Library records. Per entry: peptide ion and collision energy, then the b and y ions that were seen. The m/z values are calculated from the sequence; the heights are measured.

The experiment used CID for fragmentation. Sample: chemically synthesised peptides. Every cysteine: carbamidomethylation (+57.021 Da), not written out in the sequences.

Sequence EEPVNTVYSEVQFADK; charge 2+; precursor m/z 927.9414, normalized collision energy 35
333.177 20 y3
480.245 70 y4
608.304 70 y5
670.304 20 b6
707.372 90 y6
769.373 80 b7
798.899 999 y14++
836.415 60 y7
1019.468 10 b9
1086.510 719 y9
1148.511 10 b10
1185.579 170 y10
1247.579 30 b11
1286.626 110 y11
1375.638 20 b12
1400.669 120 y12
1522.706 10 b13
1593.743 10 b14
1596.790 30 y14

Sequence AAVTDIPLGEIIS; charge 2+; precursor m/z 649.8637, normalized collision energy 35
219.134 28 y2
242.150 28 b3
332.218 42 y3
343.198 14 b4
458.225 98 b5
461.261 42 y4
518.282 56 y5
571.309 760 b6
631.366 324 y6
668.361 14 b7
728.419 999 y7
781.445 98 b8
838.467 28 b9
841.503 127 y8
956.530 14 y9
967.509 127 b10
1057.578 84 y10
1080.594 239 b11

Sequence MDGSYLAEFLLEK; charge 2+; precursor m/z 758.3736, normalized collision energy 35
247.075 53 b2
276.155 53 y2
304.096 42 b3
389.239 158 y3
389.721 32 y6++
391.128 74 b4
425.239 21 y7++
481.781 11 y8++
502.324 137 y4
554.192 95 b5
563.313 42 y9++
606.829 63 y10++
635.340 95 y11++
649.392 484 y5
667.276 168 b6
692.853 84 y12++
738.313 137 b7
778.435 484 y6
849.472 999 y7
867.355 105 b8
962.556 747 y8
1014.424 63 b9
1125.619 358 y9
1127.508 158 b10
1212.651 63 y10
1240.592 63 b11
1269.672 221 y11
1369.634 116 b12
1384.699 74 y12

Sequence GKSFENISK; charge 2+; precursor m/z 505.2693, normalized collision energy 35
147.113 10 y1
186.124 190 b2
234.145 50 y2
273.156 30 b3
347.229 30 y3
388.701 10 b7++
412.711 40 y7++
420.224 40 b4
432.217 30 b8++
461.272 140 y4
476.759 100 y8++
549.267 80 b5
590.314 110 y5
663.310 30 b6
737.383 280 y6
776.394 60 b7
824.415 999 y7
863.426 80 b8

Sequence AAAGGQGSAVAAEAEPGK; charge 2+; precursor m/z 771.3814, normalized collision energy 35
271.140 20 b4
301.187 779 y3
328.162 30 b5
430.230 180 y4
456.220 130 b6
501.267 250 y5
513.242 30 b7
600.274 70 b8
607.804 40 y13++
630.309 330 y6
636.315 80 y14++
664.826 100 y15++
671.311 130 b9
700.344 480 y16++
701.346 440 y7
735.863 80 y17++
841.416 190 b11
871.452 480 y9
912.453 180 b12
942.489 340 y10
1029.521 250 y11
1041.496 210 b13
1086.543 749 y12
1112.533 240 b14
1214.601 100 y13
1241.576 999 b15
1271.623 90 y14
1328.644 60 y15
1395.650 20 b17
1399.681 20 y16

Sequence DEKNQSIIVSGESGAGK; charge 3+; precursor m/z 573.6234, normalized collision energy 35
187.090 10 b3++
204.134 40 y2
245.077 30 b2
275.171 30 y3
303.148 10 y7++
332.193 120 y4
346.664 40 y8++
351.656 20 b6++
373.172 40 b3
396.198 240 y9++
408.198 140 b7++
419.225 80 y5
452.740 230 y10++
464.740 470 b8++
487.215 20 b4
509.282 30 y11++
514.275 679 b9++
548.267 360 y6
552.798 140 y12++
557.791 769 b10++
586.301 20 b11++
605.289 959 y7
615.273 20 b5
616.828 70 y13++
650.823 50 b12++
673.849 80 y14++
692.321 999 y8
694.339 100 b13++
702.305 60 b6
722.849 100 b14++
737.897 40 y15++
758.368 230 b15++
786.879 60 b16++
791.389 460 y9
815.389 290 b7
904.473 190 y10
928.473 210 b8
1017.557 10 y11
1027.542 30 b9